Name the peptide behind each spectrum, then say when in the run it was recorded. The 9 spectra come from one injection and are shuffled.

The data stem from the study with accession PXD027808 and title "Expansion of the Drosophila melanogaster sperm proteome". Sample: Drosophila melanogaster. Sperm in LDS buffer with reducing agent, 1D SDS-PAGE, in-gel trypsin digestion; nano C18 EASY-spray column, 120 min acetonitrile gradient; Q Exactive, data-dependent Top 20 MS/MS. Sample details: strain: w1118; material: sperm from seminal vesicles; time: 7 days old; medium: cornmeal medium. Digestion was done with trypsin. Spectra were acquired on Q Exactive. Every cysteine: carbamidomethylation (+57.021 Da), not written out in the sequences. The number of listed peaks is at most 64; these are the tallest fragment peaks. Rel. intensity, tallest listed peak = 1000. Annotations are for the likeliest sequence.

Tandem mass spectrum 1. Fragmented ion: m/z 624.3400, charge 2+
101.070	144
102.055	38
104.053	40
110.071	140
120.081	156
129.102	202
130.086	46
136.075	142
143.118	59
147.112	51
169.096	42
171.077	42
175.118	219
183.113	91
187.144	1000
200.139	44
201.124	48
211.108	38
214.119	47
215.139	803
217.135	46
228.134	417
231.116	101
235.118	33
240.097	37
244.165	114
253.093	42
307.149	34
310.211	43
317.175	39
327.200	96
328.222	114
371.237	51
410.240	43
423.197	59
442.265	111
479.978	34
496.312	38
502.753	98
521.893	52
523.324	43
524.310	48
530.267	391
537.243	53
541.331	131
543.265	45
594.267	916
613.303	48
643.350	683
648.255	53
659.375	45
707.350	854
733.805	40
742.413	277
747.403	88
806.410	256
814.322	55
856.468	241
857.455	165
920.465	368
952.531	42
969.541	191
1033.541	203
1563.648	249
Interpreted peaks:
mz,ion
175.118,y1+ +R
537.243,y4+ +TNM[Oxidation]
594.267,y5+ +G
707.350,y6+ +L
806.410,y7+ +V
920.465,y8+ +N
1033.541,y9+ +L
215.139,b2+ +TL
328.222,b3+ +L
442.265,b4+ +N
541.331,b5+ +V
530.267,y5-CH4SO+
643.350,y6-CH4SO+
969.541,y9-CH4SO+
310.211,b3-H2O+
523.324,b5-H2O+
524.310,b5-NH3+
187.144,a2+
200.139,internal LN-CO
214.119,internal NV
228.134,internal LN
327.200,internal LNV
104.053,immonium M
Match: TLLNVLGTNM[Oxidation]R
Match probability: 0.99
Alternative assignments: none in contention
Elution time: 64.3 minutes

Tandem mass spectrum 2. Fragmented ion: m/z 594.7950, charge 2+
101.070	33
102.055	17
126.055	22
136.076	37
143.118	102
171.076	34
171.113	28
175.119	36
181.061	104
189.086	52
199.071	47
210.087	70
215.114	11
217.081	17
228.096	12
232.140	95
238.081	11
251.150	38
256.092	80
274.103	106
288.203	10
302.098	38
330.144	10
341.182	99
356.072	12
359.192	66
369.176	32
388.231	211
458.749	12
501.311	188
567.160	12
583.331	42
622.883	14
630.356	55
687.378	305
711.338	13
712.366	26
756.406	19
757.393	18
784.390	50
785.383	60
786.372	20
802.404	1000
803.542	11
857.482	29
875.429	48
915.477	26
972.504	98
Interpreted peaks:
mz,ion
175.119,y1+ +R
232.140,y2+ +G
388.231,y4+ +GV
501.311,y5+ +L
630.356,y6+ +E
687.378,y7+ +G
802.404,y8+ +N[Deamidated]
972.504,y10+ +GL
217.081,b2+ +ES
274.103,b3+ +G
215.114,y2-NH3+
784.390,y8-H2O+
785.383,y8-NH3+
199.071,b2-H2O+
256.092,b3-H2O+
369.176,b4-H2O+
102.055,a1+
189.086,a2+
143.118,internal GL-CO
171.113,internal GL
302.098,internal N[Deamidated]GE
Match: ESGLN[Deamidated]GELGVGR
Match probability: 0.99
Alternative assignments: none in contention
Elution time: 50.6 minutes

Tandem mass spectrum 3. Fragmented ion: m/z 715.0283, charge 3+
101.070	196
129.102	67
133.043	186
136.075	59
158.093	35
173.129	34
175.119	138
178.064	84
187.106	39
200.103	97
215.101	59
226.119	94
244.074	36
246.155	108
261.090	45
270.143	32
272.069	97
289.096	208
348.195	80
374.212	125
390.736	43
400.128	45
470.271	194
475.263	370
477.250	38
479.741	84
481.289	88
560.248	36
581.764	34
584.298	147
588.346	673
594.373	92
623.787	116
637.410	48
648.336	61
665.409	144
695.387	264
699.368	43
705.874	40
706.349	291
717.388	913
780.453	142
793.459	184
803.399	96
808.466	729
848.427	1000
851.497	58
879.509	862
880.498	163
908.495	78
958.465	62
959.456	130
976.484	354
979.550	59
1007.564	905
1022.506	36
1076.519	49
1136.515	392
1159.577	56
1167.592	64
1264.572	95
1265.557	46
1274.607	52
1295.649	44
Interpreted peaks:
mz,ion
175.119,y1+ +R
246.155,y2+ +A
374.212,y3+ +Q
475.263,y4+ +T
588.346,y5+ +L
717.388,y6+ +E
848.427,y7+ +M
976.484,y8+ +Q
1136.515,y9+ +C
1264.572,y10+ +Q
1022.506,y17++
215.101,b2+ +VD
470.271,b4+ +VR
695.387,b6+ +PQ
348.195,b6++
808.466,b7+ +L
879.509,b8+ +A
1007.564,b9+ +Q
1167.592,b10+ +C
584.298,b10++
1295.649,b11+ +Q
648.336,b11++
158.093,y1-NH3+
699.368,y6-H2O+
958.465,y8-H2O+
959.456,y8-NH3+
479.741,y8-H2O++
560.248,y9-NH3++
623.787,y10-H2O++
187.106,a2+
200.103,internal AQ
226.119,internal PQ
261.090,internal ME
289.096,internal QC
481.289,internal VRPQ
101.070,immonium Q
133.043,immonium C(cam)
Match: VDVRPQLAQCQMELTQAR
Match probability: 0.99
Alternative assignments: none in contention
Elution time: 58.9 minutes

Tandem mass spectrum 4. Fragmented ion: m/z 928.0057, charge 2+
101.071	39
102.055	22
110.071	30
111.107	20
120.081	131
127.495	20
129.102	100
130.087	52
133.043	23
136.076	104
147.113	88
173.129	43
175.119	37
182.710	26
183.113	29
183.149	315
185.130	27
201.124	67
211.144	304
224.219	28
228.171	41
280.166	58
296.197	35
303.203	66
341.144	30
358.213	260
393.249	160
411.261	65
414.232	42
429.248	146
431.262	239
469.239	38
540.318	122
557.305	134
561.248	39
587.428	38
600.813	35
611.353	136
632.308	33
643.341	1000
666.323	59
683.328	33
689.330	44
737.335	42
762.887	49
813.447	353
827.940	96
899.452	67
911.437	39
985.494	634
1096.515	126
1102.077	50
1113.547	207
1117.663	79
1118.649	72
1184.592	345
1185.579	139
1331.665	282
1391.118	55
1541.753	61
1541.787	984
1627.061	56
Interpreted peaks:
mz,ion
147.113,y1+ +K
303.203,y3+ +GV
431.262,y4+ +Q
643.341,y6+ +PD
813.447,y8+ +GI
985.494,y10+ +GN[Deamidated]
1113.547,y11+ +Q
1184.592,y12+ +A
1331.665,y13+ +F
666.323,y13++
1541.787,y15+ +PI
827.940,y16++ +L
201.124,b2+ +IS
411.261,b4+ +LP
129.102,y1-H2O+
130.087,y1-NH3+
228.171,y2-H2O+
414.232,y4-NH3+
911.437,y9-NH3+
1096.515,y11-NH3+
762.887,y15-NH3++
183.113,b2-H2O+
296.197,b3-H2O+
393.249,b4-H2O+
173.129,a2+
183.149,internal LP-CO
211.144,internal LP
341.144,internal PDQ
358.213,internal PIF
429.248,internal PIFA
557.305,internal PIFAQ
101.071,immonium Q
120.081,immonium F
Match: ISLPIFAQGN[Deamidated]GIPDQGVK
Match probability: 0.98
Alternative assignments: none in contention
Elution time: 81.3 minutes

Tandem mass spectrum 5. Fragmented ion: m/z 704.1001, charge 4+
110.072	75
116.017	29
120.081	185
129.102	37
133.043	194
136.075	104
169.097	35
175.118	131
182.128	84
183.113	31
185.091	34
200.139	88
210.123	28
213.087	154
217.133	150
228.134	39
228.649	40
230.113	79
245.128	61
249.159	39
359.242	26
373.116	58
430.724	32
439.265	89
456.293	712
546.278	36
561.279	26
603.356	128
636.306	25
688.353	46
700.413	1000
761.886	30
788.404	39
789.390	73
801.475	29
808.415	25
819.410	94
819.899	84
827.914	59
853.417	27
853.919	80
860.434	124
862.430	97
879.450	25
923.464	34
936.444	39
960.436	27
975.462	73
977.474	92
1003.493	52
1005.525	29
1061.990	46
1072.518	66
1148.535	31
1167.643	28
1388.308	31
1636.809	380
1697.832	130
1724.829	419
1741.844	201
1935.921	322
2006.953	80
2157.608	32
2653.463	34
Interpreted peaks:
mz,ion
175.118,y1+ +R
359.242,y3+ +AI
456.293,y4+ +P
228.649,y4++
603.356,y5+ +F
700.413,y6+ +P
860.434,y7+ +C
430.724,y7++
975.462,y8+ +D
1072.518,y9+ +P
1061.990,y18++
228.134,b2+ +QV
827.914,b15++
1741.844,b16+ +S
977.474,b18++ +PD
439.265,y4-NH3+
210.123,b2-H2O+
561.279,b6-NH3+
788.404,b8-H2O+
789.390,b8-NH3+
688.353,b13-NH3++
761.886,b14-NH3++
1636.809,b15-H2O+
819.410,b15-NH3++
1724.829,b16-NH3+
862.430,b16-H2O++
1935.921,b18-H2O+
200.139,a2+
169.097,internal PA
185.091,internal SP
213.087,internal PD
217.133,internal PF-CO
245.128,internal PF
373.116,internal PDC
110.072,immonium H
120.081,immonium F
133.043,immonium C(cam)
136.075,immonium Y
Match: QVVGHGIN[Deamidated]GRPIYFDSPDCPFPAIR
Match probability: 0.95
Alternative assignments: none in contention
Elution time: 76.2 minutes

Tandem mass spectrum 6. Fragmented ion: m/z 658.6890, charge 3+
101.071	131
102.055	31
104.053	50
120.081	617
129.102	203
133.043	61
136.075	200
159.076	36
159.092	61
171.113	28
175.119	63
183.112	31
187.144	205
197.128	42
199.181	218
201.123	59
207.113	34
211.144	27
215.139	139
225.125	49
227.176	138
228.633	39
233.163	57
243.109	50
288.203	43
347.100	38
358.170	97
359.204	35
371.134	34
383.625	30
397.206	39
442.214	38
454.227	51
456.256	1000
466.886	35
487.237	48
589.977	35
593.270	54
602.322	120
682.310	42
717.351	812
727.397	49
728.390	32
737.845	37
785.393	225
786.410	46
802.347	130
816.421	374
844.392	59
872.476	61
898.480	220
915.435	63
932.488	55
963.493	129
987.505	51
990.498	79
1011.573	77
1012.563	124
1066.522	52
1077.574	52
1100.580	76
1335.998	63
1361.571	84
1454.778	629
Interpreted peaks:
mz,ion
175.119,y1+ +R
288.203,y2+ +I
602.322,y5+ +GQE
717.351,y6+ +N[Deamidated]
816.421,y7+ +V
963.493,y8+ +F
898.480,b8+
1011.573,b9+ +L
101.071,immonium Q
102.055,immonium E
120.081,immonium F
Match: AEKEDVILLFVN[Deamidated]GQEIR
Match probability: 0.99
Alternative assignments: none in contention
Elution time: 78.7 minutes

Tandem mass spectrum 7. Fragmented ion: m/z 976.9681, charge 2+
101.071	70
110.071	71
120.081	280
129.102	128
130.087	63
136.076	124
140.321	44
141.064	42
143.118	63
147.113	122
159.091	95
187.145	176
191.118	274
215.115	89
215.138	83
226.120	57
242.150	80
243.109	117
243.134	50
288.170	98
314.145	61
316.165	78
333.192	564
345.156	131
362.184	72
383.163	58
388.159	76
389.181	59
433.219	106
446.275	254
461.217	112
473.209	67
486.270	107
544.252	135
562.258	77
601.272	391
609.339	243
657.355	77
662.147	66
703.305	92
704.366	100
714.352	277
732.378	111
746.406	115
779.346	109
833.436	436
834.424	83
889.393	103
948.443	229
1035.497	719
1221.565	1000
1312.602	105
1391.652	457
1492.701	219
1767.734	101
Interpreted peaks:
mz,ion
147.113,y1+ +K
333.192,y2+ +W
446.275,y3+ +I
609.339,y4+ +Y
746.406,y5+ +H
833.436,y6+ +S
948.443,y7+ +N[Deamidated]
1035.497,y8+ +S
1221.565,y9+ +W
1391.652,y11+ +GI
1492.701,y12+ +T
461.217,b6+
562.258,b7+ +T
732.378,b9+ +GI
129.102,y1-H2O+
130.087,y1-NH3+
316.165,y2-NH3+
544.252,b7-H2O+
601.272,b8-H2O+
714.352,b9-H2O+
191.118,a2+
433.219,a6+
243.109,internal GGGA
388.159,internal SHY
110.071,immonium H
120.081,immonium F
136.076,immonium Y
159.091,immonium W
Match: AFGGGATGIWSN[Deamidated]SHYIWK
Match probability: 0.98
Alternative assignments: none in contention
Elution time: 77.2 minutes

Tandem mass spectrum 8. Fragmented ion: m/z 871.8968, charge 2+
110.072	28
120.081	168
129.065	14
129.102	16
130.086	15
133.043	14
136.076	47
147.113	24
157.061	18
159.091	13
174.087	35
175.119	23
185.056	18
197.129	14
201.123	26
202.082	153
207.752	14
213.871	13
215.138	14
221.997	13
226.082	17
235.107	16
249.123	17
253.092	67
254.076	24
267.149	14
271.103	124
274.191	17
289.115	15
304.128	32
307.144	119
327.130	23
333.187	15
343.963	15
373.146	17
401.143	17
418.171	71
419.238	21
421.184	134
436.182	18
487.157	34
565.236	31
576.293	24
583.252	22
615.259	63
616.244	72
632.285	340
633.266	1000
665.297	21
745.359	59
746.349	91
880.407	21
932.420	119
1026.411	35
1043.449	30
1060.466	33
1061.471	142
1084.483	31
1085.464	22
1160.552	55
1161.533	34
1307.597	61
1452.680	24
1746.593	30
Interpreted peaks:
mz,ion
147.113,y1+ +K
307.144,y2+ +C
421.184,y3+ +N
633.266,y5+ +PN[Deamidated]
746.349,y6+ +I
932.420,y7+ +W
1061.471,y8+ +E
1160.552,y9+ +V
1307.597,y10+ +F
202.082,b2+ +NS
289.115,b3+ +S
436.182,b4+ +F
583.252,b5+ +F
129.102,y1-H2O+
130.086,y1-NH3+
616.244,y5-NH3+
1043.449,y8-H2O+
185.056,b2-NH3+
271.103,b3-H2O+
418.171,b4-H2O+
565.236,b5-H2O+
665.297,b6-NH3+
174.087,a2+
235.107,internal SF
327.130,internal PN[Deamidated]N
487.157,internal PN[Deamidated]NC
120.081,immonium F
133.043,immonium C(cam)
159.091,immonium W
Match: NSSFFVEWIPN[Deamidated]NCK
Match probability: 0.90
Alternative assignments: NSSFFVEWIPNN[Deamidated]CK, 0.10
The peaks do not settle the modification site.
Elution time: 81.8 minutes

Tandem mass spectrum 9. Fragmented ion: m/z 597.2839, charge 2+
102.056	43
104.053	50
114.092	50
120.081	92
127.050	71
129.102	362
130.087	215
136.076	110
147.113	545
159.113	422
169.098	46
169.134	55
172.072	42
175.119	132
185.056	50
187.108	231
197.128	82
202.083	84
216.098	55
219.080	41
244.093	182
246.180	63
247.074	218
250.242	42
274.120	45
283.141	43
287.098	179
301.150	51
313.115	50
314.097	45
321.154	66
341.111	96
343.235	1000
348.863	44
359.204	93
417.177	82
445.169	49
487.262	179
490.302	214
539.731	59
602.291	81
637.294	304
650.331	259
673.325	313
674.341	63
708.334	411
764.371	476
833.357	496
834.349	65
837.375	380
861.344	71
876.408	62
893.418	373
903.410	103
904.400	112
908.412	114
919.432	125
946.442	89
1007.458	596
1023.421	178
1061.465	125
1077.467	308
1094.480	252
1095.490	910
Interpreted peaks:
mz,ion
147.113,y1+ +K
246.180,y2+ +V
343.235,y3+ +P
490.302,y4+ +F
650.331,y5+ +C
764.371,y6+ +N
893.418,y7+ +E
1007.458,y8+ +N
1094.480,y9+ +S
187.108,b2+ +VS
301.150,b3+ +N
129.102,y1-H2O+
130.087,y1-NH3+
1077.467,y9-NH3+
169.098,b2-H2O+
283.141,b3-H2O+
159.113,a2+
169.134,internal PV-CO
197.128,internal PV
202.083,internal SN
216.098,internal NE-CO
244.093,internal NE
445.169,internal SNEN
102.056,immonium E
120.081,immonium F
Match: VSNENCFPVK
Match probability: 0.99
Alternative assignments: none in contention
Elution time: 40.4 minutes